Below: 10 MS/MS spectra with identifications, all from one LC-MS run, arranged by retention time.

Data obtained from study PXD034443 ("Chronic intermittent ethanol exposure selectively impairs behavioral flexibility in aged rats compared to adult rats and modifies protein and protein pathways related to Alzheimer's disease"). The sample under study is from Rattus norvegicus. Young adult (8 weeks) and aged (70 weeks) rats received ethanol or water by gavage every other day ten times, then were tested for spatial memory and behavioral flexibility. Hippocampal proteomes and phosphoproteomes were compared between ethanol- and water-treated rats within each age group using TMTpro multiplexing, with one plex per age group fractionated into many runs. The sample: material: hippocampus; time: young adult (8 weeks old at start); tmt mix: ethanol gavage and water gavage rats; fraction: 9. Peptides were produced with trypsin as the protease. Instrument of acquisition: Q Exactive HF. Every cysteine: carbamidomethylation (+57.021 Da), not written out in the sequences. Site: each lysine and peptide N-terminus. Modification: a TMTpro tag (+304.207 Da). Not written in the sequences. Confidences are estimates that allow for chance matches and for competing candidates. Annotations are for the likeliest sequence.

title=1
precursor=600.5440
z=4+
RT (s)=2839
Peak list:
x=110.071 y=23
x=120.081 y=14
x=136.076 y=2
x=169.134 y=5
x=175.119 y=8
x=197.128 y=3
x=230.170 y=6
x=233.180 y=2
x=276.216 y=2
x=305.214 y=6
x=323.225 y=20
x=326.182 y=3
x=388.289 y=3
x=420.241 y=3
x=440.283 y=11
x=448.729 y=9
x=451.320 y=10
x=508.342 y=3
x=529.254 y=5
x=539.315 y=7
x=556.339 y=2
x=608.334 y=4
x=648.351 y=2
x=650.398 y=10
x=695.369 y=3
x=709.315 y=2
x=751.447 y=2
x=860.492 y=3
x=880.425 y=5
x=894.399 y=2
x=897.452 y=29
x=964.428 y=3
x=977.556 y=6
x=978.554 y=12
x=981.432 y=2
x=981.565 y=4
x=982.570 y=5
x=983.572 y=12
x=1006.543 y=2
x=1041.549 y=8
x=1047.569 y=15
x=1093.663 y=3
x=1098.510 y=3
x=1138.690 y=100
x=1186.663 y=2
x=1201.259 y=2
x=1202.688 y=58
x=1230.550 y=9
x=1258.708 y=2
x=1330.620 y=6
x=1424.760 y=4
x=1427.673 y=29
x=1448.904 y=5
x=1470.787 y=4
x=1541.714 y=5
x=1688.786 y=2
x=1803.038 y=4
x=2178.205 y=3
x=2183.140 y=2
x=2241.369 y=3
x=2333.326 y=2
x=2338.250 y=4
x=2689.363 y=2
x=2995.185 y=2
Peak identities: y1+ +R (175.119), y4+ +PPC (529.254), y7++ +PNR (448.729), y9+ +SD (1098.510), b2+ +AY (539.315), b3-H2O+ (608.334), b4-H2O+ (695.369), immonium F (120.081), immonium Y (136.076), intact tag (305.214)
Matches:
1) AYSSFNPVMSDPNRPPCR (prob. 90%)

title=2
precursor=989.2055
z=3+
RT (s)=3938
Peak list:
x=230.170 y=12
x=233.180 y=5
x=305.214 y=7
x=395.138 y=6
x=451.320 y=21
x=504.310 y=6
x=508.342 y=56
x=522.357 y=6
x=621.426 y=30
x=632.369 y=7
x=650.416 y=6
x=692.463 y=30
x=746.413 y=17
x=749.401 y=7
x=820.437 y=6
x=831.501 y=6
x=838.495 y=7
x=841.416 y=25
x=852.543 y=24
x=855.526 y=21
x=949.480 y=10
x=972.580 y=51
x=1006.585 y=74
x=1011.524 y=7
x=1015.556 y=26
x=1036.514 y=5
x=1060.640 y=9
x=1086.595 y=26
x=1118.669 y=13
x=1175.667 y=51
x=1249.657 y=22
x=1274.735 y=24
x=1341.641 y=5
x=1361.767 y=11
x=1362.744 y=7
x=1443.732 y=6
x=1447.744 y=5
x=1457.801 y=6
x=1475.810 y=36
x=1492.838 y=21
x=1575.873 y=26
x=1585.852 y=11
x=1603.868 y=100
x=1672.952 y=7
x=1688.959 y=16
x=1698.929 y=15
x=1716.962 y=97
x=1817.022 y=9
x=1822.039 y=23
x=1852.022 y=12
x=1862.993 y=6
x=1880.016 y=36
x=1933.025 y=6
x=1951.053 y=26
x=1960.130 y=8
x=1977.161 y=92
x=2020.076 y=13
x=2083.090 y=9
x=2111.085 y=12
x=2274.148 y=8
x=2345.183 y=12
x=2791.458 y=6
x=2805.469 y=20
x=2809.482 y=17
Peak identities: y1+ +K (451.320), y2+ +G (508.342), y3+ +I (621.426), y4+ +A (692.463), y5+ +Y (855.526), y6+ +C (1015.556), y7+ +A (1086.595), y8+ +Y (1249.657), y9+ +L (1362.744), b2+ +KD (852.543), b4+ +HA (1060.640), b5+ +D (1175.667), b6+ +V (1274.735), b7+ +S (1361.767), b8+ +N (1475.810), b9+ +Q (1603.868), b10+ +L (1716.962), b11+ +Y (1880.016), b12+ +A (1951.053), b13+ +C (2111.085), b14+ +Y (2274.148), b15+ +A (2345.183), y5-NH3+ (838.495), b3-NH3+ (972.580), b8-H2O+ (1457.801), b9-H2O+ (1585.852), b10-H2O+ (1698.929), b11-NH3+ (1862.993), a9+ (1575.873), a10+ (1688.959), a11+ (1852.022), a13+ (2083.090), internal YAC (395.138), intact tag (305.214)
Matches:
1) KDHADVSNQLYACYAIGK (prob. 99%)

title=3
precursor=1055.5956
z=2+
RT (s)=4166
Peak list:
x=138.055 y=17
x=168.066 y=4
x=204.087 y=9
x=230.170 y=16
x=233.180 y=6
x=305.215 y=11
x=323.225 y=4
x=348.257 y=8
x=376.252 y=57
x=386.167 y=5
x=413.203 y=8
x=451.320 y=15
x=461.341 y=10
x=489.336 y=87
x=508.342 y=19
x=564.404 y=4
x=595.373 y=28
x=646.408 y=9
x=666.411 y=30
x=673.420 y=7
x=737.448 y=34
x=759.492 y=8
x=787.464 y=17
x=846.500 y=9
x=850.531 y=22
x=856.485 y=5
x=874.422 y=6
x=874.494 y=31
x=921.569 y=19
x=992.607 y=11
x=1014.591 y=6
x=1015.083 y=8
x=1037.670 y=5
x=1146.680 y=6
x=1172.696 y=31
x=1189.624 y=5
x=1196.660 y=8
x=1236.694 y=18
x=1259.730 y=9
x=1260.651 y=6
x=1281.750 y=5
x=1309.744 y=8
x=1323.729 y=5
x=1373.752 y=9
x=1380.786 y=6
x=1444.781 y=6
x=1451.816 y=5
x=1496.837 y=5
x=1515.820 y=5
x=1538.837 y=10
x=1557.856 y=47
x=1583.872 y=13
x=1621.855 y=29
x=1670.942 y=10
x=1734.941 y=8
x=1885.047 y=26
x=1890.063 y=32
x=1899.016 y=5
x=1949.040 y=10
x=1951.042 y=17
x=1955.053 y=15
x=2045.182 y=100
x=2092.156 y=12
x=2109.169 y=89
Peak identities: y1+ +K (451.320), y2+ +G (508.342), y3+ +S (595.373), y4+ +A (666.411), y5+ +A (737.448), y6+ +L (850.531), y7+ +A (921.569), y8+ +A (992.607), y10+ +PM[+15.9949] (1236.694), y11+ +S (1323.729), y14+ +PSN (1621.855), y15+ +L (1734.941), b1+ +A (376.252), b2+ +L (489.336), b4+ +PS (673.420), b5+ +N (787.464), b6+ +S (874.494), b9+ +PM[+15.9949]A (1189.624), b10+ +A (1260.651), b11+ +L (1373.752), b12+ +A (1444.781), b13+ +A (1515.820), y10-CH4SO+ (1172.696), y11-CH4SO+ (1259.730), y14-CH4SO+ (1557.856), y15-CH4SO+ (1670.942), b6-H2O+ (856.485), b10-CH4SO+ (1196.660), b11-CH4SO+ (1309.744), b12-CH4SO+ (1380.786), b13-CH4SO+ (1451.816), a1+ (348.257), a2+ (461.341), a6+ (846.500), internal PSNS (386.167), intact tag (305.215)
Matches:
1) ALPSNSPM[+15.9949]AALAASGK (prob. 99%)

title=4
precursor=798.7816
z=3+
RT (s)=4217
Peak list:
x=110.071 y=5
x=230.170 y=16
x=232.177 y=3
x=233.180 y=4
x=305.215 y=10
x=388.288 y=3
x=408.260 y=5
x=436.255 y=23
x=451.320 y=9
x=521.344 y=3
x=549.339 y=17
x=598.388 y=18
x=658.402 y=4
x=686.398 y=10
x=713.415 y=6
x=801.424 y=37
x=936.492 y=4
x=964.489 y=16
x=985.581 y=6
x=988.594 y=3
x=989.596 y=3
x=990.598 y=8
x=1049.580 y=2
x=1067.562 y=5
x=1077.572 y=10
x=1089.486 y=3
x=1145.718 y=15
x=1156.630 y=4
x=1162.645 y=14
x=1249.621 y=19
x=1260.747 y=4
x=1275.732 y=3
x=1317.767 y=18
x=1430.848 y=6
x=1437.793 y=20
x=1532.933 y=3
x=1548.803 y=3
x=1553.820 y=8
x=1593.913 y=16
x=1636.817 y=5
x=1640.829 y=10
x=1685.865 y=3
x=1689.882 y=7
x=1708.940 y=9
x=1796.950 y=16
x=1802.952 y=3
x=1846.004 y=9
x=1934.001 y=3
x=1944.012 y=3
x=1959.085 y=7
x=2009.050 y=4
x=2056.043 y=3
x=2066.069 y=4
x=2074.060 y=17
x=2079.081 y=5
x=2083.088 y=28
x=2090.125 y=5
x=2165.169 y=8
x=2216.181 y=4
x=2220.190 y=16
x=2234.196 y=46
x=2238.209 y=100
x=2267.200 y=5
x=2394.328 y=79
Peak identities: y1+ +K (451.320), y2+ +F (598.388), y3+ +D (713.415), y4+ +K (1145.718), y5+ +D (1260.747), y6+ +G (1317.767), y7+ +I (1430.848), y8+ +Y (1593.913), y9+ +D (1708.940), y10+ +H (1846.004), y11+ +L (1959.085), b1+ +M (436.255), b2+ +L (549.339), b3+ +H (686.398), b4+ +D (801.424), b5+ +Y (964.489), b6+ +I (1077.572), b8+ +GD (1249.621), b10+ +KD (1796.950), b11+ +F (1944.012), a1+ (408.260), a2+ (521.344), a3+ (658.402), a5+ (936.492), a6+ (1049.580), parent+ (2394.328), immonium H (110.071), intact tag (305.215)
Matches:
1) MLHDYIGDKDFK (prob. 99%)

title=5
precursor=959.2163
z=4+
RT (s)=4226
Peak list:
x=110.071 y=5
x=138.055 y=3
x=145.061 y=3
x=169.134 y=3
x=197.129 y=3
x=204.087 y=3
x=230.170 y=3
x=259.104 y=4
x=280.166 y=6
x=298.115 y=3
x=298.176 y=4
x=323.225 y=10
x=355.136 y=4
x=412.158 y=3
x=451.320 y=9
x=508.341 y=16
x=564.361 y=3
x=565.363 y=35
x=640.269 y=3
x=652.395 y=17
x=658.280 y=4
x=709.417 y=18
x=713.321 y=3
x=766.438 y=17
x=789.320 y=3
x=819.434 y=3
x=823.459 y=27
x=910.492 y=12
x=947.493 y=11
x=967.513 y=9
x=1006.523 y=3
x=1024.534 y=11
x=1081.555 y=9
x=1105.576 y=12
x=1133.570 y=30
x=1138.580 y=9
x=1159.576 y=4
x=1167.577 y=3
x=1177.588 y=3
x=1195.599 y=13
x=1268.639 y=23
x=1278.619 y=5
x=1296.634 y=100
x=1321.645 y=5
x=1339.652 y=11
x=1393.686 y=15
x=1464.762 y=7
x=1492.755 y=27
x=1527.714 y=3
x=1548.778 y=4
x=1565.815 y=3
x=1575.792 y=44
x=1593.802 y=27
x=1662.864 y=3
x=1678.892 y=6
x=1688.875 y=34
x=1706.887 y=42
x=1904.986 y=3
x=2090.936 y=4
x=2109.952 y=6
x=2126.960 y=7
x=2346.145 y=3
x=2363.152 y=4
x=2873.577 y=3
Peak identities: y1+ +K (451.320), y2+ +G (508.341), y3+ +G (565.363), y4+ +S (652.395), y5+ +G (709.417), y6+ +G (766.438), y7+ +G (823.459), y8+ +S (910.492), y9+ +G (967.513), y10+ +G (1024.534), y11+ +G (1081.555), y12+ +G (1138.580), y13+ +G (1195.599), y15+ +GS (1339.652), y17+ +GM (1527.714), b4+ (819.434), b5+ +Q (947.493), b6+ +W (1133.570), b7+ +Y (1296.634), b8+ +P (1393.686), b9+ +V (1492.755), b10+ +T (1593.802), b11+ +L (1706.887), b13+ +PT (1904.986), y10-H2O+ (1006.523), y13-H2O+ (1177.588), y15-H2O+ (1321.645), y25-H2O+ (2109.952), b7-H2O+ (1278.619), b10-H2O+ (1575.792), b11-H2O+ (1688.875), b20-H2O+ (2346.145), a6+ (1105.576), a7+ (1268.639), a9+ (1464.762), a10+ (1565.815), a11+ (1678.892), internal GS (145.061), internal PV-CO (169.134), internal PV (197.129), internal GSGG (259.104), internal PVT-H2O (280.166), internal PVT (298.176), immonium H (110.071)
Matches:
1) HFTEQWYPVTLPTGSGGSGGMGSGGGGGSGGGSGGK (prob. 99%)

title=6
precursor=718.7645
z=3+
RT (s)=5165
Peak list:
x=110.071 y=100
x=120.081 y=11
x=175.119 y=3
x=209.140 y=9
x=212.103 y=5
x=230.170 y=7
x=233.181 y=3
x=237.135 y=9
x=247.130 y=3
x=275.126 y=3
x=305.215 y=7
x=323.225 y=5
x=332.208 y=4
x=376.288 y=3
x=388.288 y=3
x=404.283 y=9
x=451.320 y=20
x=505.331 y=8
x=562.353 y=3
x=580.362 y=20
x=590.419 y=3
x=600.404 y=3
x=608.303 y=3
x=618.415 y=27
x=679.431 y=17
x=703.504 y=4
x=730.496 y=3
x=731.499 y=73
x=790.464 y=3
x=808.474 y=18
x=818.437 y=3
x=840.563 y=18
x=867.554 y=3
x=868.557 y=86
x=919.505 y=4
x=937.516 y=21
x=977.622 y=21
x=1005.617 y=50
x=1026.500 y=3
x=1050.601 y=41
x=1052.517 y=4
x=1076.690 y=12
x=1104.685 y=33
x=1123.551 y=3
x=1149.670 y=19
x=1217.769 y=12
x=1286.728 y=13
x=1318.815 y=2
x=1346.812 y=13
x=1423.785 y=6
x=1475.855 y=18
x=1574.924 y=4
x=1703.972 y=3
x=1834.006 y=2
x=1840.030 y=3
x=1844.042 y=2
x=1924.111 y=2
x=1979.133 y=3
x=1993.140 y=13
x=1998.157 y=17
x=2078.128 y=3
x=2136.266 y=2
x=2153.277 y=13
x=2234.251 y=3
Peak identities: y1+ +K (451.320), y2+ +E (580.362), y3+ +V (679.431), y4+ +E (808.474), y5+ +E (937.516), y6+ +L (1050.601), y7+ +V (1149.670), y8+ +H (1286.728), y9+ +H (1423.785), b1+ +V (404.283), b2+ +T (505.331), b3+ +L (618.415), b4+ +L (731.499), b5+ +H (868.557), b6+ +H (1005.617), b7+ +V (1104.685), b8+ +L (1217.769), b9+ +E (1346.812), b10+ +E (1475.855), b11+ +V (1574.924), b12+ +E (1703.972), y2-H2O+ (562.353), y4-H2O+ (790.464), y5-H2O+ (919.505), b3-H2O+ (600.404), a1+ (376.288), a3+ (590.419), a4+ (703.504), a5+ (840.563), a6+ (977.622), a7+ (1076.690), a9+ (1318.815), internal HV-CO (209.140), internal HV (237.135), internal HH-CO (247.130), internal HH (275.126), immonium H (110.071), intact tag (305.215)
Matches:
1) VTLLHHVLEEVEK (prob. 99%)

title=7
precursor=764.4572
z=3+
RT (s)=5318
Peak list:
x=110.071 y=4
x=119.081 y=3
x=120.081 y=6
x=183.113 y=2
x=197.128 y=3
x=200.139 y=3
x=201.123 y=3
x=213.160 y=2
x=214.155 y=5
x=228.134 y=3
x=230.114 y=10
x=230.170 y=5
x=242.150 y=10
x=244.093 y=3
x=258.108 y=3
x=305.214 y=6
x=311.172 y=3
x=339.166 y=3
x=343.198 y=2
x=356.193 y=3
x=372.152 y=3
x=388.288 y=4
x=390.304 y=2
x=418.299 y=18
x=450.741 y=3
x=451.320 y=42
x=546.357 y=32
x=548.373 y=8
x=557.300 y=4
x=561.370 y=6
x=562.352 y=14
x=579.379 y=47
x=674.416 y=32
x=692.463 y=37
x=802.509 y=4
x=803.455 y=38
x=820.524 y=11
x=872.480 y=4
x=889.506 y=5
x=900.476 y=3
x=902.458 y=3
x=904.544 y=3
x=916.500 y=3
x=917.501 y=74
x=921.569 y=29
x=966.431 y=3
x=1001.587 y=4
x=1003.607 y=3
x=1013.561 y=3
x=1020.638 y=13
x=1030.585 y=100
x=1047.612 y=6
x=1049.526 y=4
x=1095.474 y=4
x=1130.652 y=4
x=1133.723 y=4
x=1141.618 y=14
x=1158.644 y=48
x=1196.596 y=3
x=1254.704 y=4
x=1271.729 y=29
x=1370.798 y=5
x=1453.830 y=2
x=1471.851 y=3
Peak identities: y1+ +K (451.320), y2+ +Q (579.379), y3+ +L (692.463), y4+ +Q (820.524), y5+ +T (921.569), y6+ +V (1020.638), y7+ +I (1133.723), b1+ +L (418.299), b2+ +Q (546.357), b3+ +Q (674.416), b4+ +E (803.455), b5+ +N (917.501), b6+ +L (1030.585), b7+ +Q (1158.644), b8+ +I (1271.729), b9+ +V (1370.798), b10+ +T (1471.851), y2-H2O+ (561.370), y2-NH3+ (562.352), y4-H2O+ (802.509), y5-NH3+ (904.544), y6-NH3+ (1003.607), b5-NH3+ (900.476), b6-NH3+ (1013.561), b7-NH3+ (1141.618), b8-NH3+ (1254.704), b10-H2O+ (1453.830), a1+ (390.304), a5+ (889.506), a7+ (1130.652), internal VT-H2O (183.113), internal NL-CO (200.139), internal VT (201.123), internal IV (213.160), internal LQ-CO (214.155), internal NL (228.134), internal TQ (230.114), internal LQ (242.150), internal EN (244.093), internal QE (258.108), internal TQL (343.198), internal NLQ (356.193), internal QEN (372.152), intact tag (305.214)
Matches:
1) LQQENLQIVTQLQK (prob. 99%)

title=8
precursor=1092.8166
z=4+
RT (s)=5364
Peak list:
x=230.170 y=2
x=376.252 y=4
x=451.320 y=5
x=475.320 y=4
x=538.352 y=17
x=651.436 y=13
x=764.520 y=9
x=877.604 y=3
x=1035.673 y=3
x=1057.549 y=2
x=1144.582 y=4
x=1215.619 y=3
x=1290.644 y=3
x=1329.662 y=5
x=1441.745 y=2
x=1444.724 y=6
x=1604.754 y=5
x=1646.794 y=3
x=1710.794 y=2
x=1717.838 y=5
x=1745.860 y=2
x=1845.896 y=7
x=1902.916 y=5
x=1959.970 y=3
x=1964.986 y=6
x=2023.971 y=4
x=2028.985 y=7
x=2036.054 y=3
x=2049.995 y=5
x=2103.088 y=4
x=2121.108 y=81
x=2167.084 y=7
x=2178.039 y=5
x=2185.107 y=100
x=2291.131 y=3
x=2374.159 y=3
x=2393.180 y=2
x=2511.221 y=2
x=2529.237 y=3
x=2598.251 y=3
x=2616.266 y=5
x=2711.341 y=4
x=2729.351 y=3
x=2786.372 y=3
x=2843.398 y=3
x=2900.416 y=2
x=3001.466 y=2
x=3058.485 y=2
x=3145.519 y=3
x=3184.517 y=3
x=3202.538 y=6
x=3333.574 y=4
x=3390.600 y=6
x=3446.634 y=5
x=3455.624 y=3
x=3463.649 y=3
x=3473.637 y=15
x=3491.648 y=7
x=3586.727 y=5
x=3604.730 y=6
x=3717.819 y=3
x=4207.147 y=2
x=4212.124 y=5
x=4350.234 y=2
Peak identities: y1+ +K (451.320), y2+ +S (538.352), y3+ +I (651.436), y4+ +L (764.520), y5+ +L (877.604), y7+ +GT (1035.673), b7+ (1444.724), b8+ +C (1604.754), b9+ +L (1717.838), b10+ +Q (1845.896), b11+ +G (1902.916), b12+ +F (2049.995), b13+ +Q (2178.039), b14+ +L (2291.131), b16+ +TH (2529.237), b17+ +S (2616.266), b18+ +L (2729.351), b19+ +G (2786.372), b20+ +G (2843.398), b21+ +G (2900.416), b22+ +T (3001.466), b23+ +G (3058.485), b24+ +S (3145.519), b25+ +G (3202.538), b26+ +M (3333.574), b27+ +G (3390.600), b28+ +T (3491.648), b29+ +L (3604.730), b30+ +L (3717.819), b15-H2O+ (2374.159), b16-H2O+ (2511.221), b17-H2O+ (2598.251), b18-H2O+ (2711.341), b25-H2O+ (3184.517), b28-H2O+ (3473.637), b29-H2O+ (3586.727), a28+ (3463.649)
Matches:
1) KESESCDCLQGFQLTHSLGGGTGSGMGTLLISK (prob. 99%)

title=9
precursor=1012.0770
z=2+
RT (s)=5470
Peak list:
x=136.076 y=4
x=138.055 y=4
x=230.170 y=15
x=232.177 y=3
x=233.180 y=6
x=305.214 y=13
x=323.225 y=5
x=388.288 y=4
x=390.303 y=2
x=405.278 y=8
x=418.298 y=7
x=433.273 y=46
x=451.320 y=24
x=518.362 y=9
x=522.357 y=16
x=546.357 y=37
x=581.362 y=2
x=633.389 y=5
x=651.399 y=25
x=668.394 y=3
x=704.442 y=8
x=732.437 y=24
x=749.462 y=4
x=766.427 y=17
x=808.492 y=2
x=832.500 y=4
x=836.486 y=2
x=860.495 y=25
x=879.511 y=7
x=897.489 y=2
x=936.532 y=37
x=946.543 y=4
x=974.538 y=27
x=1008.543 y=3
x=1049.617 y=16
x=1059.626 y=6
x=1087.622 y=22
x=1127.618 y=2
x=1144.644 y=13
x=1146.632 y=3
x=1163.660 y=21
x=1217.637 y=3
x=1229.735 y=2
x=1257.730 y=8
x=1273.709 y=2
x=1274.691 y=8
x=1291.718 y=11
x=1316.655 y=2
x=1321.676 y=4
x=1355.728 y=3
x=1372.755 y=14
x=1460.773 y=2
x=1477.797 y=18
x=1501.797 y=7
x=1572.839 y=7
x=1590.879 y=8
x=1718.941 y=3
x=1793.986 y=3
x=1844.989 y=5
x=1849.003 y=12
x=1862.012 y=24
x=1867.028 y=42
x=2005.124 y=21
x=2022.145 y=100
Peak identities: y1+ +K (451.320), y2+ +A (522.357), y3+ +E (651.399), y4+ +D (766.427), y5+ +L (879.511), y6+ +G (936.532), y7+ +L (1049.617), y8+ +N (1163.660), y9+ +Q (1291.718), y10+ +W (1477.797), y11+ +I (1590.879), b1+ +Q (433.273), b2+ +I (546.357), b3+ +W (732.437), b4+ +Q (860.495), b5+ +N (974.538), b6+ +L (1087.622), b7+ +G (1144.644), b8+ +L (1257.730), b9+ +D (1372.755), b10+ +E (1501.797), b11+ +A (1572.839), y3-H2O+ (633.389), y8-NH3+ (1146.632), y9-H2O+ (1273.709), y9-NH3+ (1274.691), y10-NH3+ (1460.773), b7-NH3+ (1127.618), b9-NH3+ (1355.728), a1+ (405.278), a2+ (518.362), a3+ (704.442), a4+ (832.500), a5+ (946.543), a6+ (1059.626), a8+ (1229.735), intact tag (305.214)
Matches:
1) QIWQNLGLDEAK (prob. 99%)

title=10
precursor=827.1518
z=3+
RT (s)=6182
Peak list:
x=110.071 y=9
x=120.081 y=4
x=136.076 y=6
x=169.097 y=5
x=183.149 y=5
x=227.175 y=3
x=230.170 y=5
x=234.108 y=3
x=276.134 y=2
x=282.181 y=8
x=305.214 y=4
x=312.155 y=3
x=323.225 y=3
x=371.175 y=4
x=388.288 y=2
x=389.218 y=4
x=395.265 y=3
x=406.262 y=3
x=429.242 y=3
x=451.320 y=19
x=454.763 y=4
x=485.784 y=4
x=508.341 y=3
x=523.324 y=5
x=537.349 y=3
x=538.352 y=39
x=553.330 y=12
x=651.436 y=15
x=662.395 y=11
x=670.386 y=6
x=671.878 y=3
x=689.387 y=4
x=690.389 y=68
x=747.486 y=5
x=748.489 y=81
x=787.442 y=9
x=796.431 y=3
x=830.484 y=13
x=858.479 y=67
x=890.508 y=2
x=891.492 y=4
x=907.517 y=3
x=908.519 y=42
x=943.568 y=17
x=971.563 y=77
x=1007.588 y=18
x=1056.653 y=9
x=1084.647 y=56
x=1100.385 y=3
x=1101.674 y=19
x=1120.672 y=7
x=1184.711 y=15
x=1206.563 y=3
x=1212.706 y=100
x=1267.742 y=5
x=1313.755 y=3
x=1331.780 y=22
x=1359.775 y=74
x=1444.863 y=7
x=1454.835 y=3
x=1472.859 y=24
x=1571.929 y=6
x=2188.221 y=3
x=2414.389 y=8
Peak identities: y1+ +K (451.320), y2+ +S (538.352), y3+ +L (651.436), y4+ +P (748.489), y5+ +C (908.519), y5++ (454.763), y6+ +V (1007.588), y7+ +L (1120.672), y8+ +F (1267.742), b1+ +T (406.262), b2+ +F (553.330), b3+ +H (690.389), b4+ +P (787.442), b5+ +A (858.479), b6+ +L (971.563), b7+ +L (1084.647), b8+ +Q (1212.706), b9+ +F (1359.775), b10+ +L (1472.859), b11+ +V (1571.929), y5-H2O+ (890.508), y5-NH3+ (891.492), b9-NH3++ (671.878), b10-H2O+ (1454.835), a3+ (662.395), a5+ (830.484), a6+ (943.568), a7+ (1056.653), a8+ (1184.711), a9+ (1331.780), a10+ (1444.863), internal PA (169.097), internal LL (227.175), internal QF (276.134), internal PAL (282.181), internal CPL (371.175), internal LQF (389.218), internal PALL (395.265), internal PALLQ (523.324), immonium H (110.071), immonium F (120.081), intact tag (305.214)
Matches:
1) TFHPALLQFLVCPLSK (prob. 99%)